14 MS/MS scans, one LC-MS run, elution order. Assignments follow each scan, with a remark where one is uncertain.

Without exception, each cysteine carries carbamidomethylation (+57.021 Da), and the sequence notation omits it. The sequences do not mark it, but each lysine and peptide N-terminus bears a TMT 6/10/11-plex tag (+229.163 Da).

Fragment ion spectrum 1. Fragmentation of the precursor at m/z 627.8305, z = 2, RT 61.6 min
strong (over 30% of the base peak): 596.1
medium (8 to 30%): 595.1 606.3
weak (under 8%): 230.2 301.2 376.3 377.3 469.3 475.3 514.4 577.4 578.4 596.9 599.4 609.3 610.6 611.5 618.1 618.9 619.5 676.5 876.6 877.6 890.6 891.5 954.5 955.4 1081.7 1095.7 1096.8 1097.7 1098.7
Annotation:
- y8+, 954.5
- b1+, 301.2
- y8+ iso1, 955.4
Sequences that fit:
1) APVM[Oxidation]MAAYR	50%
2) APVMM[Oxidation]AAYR	35%

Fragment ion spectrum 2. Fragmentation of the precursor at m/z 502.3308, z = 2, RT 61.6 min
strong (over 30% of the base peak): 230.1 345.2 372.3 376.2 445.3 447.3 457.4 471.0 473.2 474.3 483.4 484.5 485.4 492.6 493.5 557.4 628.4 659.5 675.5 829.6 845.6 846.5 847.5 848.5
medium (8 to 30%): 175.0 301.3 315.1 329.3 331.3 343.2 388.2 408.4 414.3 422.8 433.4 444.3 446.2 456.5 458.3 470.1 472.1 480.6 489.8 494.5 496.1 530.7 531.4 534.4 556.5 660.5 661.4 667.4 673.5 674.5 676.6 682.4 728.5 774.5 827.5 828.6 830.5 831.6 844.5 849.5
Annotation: no ion series assigned
Sequences that fit: not identified

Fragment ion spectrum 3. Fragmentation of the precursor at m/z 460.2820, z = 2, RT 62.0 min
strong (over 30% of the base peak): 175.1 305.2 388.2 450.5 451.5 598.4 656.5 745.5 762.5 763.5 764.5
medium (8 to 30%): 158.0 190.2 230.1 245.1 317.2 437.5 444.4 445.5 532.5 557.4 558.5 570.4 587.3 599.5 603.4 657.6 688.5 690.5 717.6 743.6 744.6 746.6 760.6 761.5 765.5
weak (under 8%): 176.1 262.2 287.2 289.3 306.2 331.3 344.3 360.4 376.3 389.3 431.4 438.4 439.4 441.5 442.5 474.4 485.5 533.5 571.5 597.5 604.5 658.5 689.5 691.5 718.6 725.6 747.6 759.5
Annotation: no ion series assigned
Sequences that fit: unidentified

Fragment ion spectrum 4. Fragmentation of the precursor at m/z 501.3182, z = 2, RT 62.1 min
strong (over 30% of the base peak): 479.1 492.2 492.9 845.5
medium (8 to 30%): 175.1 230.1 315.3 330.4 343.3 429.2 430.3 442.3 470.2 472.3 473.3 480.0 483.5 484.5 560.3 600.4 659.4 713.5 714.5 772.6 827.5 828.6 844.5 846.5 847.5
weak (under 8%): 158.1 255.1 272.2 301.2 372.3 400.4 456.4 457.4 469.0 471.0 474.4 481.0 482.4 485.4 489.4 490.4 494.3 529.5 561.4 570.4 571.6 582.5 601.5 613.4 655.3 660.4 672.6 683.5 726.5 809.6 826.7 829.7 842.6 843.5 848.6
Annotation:
- y1+, 175.1
- y4+, 473.3
- y5+, 560.3
- y6+, 659.4
- y6++, 330.4
- b1+, 343.3
- b2+, 442.3
- b3+, 529.5
- b4+, 600.4
- b5+, 713.5
- b6+, 827.5
- y1-NH3+, 158.1
- b4-H2O+, 582.5
- b6-H2O+, 809.6
- a1+, 315.3
- prec-H2O++, 492.2
- y4+ iso1, 474.4
- y5+ iso1, 561.4
- b4+ iso1, 601.5
- y6+ iso1, 660.4
- b5+ iso1, 714.5
- b6+ iso1, 828.6
Sequences that fit:
1) LVSAINR	85%
Mass error: -1.4 ppm; Explained intensity: 41%

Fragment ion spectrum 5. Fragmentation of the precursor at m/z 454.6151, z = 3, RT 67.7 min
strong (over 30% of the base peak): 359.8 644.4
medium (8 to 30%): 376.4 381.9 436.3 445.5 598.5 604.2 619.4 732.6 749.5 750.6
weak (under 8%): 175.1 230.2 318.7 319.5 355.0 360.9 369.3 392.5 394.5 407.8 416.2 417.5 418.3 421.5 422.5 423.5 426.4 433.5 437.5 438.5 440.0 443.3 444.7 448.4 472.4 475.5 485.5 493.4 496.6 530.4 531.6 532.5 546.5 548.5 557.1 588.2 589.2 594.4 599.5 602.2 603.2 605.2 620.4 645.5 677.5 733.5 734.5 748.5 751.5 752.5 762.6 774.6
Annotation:
- y1+, 175.1
- y3+, 619.4
- y4++, 359.8
- b3+, 644.4
- y3+ iso1, 620.4
- b3+ iso1, 645.5
Sequences that fit:
1) WLDVSKR	80%

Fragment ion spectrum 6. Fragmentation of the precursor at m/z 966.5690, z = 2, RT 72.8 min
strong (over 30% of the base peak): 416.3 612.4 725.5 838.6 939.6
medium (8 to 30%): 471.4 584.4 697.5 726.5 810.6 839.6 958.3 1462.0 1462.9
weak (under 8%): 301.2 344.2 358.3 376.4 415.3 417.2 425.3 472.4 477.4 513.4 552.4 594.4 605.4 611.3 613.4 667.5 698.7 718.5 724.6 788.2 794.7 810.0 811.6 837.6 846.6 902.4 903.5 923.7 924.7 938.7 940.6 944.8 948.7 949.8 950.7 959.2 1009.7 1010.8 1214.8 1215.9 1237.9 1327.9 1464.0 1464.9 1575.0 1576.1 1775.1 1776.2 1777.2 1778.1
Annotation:
- y1+, 376.4
- y2+, 477.4
- y3+, 605.4
- y4+, 718.5
- y5+, 846.6
- y6+, 1009.7
- y10+, 1462.0
- b2+, 471.4
- b5+, 810.6
- b6+, 923.7
- b8+, 1214.8
- b9+, 1327.9
- b2+ iso1, 472.4
- b5+ iso1, 811.6
- b6+ iso1, 924.7
- y6+ iso1, 1010.8
- y10+ iso1, 1462.9
Sequences that fit:
1) QLPQNLYQIQTK	90%
Mass error: -0.6 ppm; Explained intensity: 14%

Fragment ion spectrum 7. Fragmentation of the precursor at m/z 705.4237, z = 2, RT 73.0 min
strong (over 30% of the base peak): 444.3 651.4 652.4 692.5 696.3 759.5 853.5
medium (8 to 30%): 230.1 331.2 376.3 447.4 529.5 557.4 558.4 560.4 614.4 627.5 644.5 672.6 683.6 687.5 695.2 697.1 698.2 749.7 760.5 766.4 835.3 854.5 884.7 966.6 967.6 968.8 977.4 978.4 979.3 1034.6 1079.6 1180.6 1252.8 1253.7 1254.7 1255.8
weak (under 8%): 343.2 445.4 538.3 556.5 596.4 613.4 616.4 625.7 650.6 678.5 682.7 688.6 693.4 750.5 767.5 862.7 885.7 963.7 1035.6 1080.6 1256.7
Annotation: no ion series assigned
Sequences that fit: no peptide assigned

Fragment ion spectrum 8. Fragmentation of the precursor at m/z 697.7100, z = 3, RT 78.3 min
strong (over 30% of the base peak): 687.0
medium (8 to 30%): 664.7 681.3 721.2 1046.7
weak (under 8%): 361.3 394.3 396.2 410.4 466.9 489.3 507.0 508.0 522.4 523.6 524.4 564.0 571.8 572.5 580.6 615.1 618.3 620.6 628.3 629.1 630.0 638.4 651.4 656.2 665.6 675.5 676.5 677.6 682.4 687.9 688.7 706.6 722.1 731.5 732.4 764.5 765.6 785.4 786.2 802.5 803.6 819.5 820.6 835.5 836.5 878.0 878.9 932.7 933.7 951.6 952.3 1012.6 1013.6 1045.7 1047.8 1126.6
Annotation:
- y5+, 651.4
- b6+, 1012.6
- b6++, 507.0
- b10++, 721.2
- b11++, 764.5
- b4-NH3+, 681.3
- b4-NH3+ iso1, 682.4
- b6+ iso1, 1013.6
Sequences that fit:
1) ALQRWQLDEASLFER	25%

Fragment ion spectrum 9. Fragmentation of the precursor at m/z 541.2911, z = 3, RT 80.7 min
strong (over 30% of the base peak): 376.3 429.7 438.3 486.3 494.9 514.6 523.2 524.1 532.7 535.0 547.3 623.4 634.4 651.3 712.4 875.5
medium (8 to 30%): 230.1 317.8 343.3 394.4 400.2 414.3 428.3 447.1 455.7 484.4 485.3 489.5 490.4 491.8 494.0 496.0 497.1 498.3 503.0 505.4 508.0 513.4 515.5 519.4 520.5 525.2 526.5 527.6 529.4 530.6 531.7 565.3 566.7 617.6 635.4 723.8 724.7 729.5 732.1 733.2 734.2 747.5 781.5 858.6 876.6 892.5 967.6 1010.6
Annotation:
- y4+, 547.3
- y5+, 634.4
- y5++, 317.8
- y6+, 747.5
- b3+, 565.3
- b4+, 712.4
- b5+, 875.5
- b5++, 438.3
- b6++, 494.9
- b9++, 651.3
- y5+ iso1, 635.4
- b5+ iso1, 876.6
Sequences that fit:
1) ATYFYLSPQFR	99%
Mass error: +0.7 ppm; Explained intensity: 30%

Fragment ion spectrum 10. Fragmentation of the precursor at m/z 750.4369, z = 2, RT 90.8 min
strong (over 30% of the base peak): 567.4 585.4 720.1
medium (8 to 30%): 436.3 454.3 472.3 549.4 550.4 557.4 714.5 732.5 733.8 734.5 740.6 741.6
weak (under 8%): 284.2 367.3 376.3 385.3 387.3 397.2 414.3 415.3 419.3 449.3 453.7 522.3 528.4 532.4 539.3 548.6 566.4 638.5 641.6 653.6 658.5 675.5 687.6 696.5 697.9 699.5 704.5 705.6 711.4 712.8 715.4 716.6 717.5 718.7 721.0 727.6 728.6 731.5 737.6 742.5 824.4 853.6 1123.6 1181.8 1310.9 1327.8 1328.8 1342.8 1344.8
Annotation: no ion series assigned
Sequences that fit: not identified

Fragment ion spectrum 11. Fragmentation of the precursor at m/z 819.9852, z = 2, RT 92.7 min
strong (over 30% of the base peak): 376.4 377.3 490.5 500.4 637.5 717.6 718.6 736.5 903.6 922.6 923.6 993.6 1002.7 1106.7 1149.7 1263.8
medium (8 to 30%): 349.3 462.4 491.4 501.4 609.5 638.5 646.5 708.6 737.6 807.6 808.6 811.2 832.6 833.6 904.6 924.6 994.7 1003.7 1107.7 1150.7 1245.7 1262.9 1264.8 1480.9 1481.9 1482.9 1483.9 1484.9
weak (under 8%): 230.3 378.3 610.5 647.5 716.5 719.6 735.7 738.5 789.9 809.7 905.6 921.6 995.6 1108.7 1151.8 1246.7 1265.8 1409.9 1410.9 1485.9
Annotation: no ion series assigned
Sequences that fit: unknown

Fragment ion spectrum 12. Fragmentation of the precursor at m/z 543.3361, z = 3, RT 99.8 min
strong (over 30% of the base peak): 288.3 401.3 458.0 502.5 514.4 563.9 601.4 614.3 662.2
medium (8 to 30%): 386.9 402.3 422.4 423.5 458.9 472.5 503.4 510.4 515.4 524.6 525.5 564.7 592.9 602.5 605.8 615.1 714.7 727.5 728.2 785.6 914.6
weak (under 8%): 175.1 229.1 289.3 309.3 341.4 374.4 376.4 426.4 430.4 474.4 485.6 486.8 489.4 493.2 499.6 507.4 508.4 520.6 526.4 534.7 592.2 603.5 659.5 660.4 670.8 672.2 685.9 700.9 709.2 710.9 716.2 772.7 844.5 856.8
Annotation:
- y1+, 175.1
- y2+, 288.3
- y3+, 401.3
- y4+, 502.5
- y5+, 601.4
- y7+, 785.6
- y9++, 485.6
- b5+, 659.5
- b6++, 386.9
- b7++, 422.4
- b8+, 914.6
- b8++, 458.0
- b9++, 514.4
- b10++, 563.9
- b11++, 614.3
- b13++, 727.5
- b12-H2O++, 662.2
- a3+, 489.4
- y3+ iso1, 402.3
- y4+ iso1, 503.4
- y5+ iso1, 602.5
Sequences that fit:
1) ADTAAIAALVTLLR	99%
Mass error: -0.4 ppm; Explained intensity: 67%

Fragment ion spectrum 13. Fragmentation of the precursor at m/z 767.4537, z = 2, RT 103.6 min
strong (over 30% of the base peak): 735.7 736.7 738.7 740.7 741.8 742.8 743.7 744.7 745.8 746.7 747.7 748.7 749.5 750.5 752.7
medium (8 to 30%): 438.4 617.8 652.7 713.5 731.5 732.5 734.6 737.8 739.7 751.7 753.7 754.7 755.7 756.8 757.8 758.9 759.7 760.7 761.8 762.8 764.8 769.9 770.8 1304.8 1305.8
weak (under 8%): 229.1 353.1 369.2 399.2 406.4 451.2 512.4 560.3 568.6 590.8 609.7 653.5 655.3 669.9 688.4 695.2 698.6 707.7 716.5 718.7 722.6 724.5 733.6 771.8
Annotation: no ion series assigned
Sequences that fit: unassigned

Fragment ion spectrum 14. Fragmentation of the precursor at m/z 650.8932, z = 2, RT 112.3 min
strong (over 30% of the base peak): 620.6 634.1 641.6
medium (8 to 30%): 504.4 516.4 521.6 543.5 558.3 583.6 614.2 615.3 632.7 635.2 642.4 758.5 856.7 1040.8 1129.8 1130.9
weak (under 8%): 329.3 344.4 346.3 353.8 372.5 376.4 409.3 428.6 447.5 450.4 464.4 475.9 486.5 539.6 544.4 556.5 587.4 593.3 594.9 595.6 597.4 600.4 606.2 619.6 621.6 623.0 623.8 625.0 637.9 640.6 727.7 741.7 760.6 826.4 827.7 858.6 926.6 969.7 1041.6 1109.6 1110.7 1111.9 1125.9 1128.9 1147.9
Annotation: no ion series assigned
Sequences that fit: unidentified

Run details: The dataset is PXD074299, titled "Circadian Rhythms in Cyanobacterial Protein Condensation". Sample: Synechococcus elongatus PCC 7942 = FACHB-805. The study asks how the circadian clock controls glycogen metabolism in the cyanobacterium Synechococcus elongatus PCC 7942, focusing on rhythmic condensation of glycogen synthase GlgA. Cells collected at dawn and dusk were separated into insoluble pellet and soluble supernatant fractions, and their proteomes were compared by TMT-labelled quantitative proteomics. Conditions of this sample: strain: PCC 7942; time: dusk; extract: insoluble pellet fraction. enzyme=trypsin. Instrument: Orbitrap Fusion Lumos; fragmentation: CID. Fragments were measured at unit resolution, so match them within 0.5 m/z.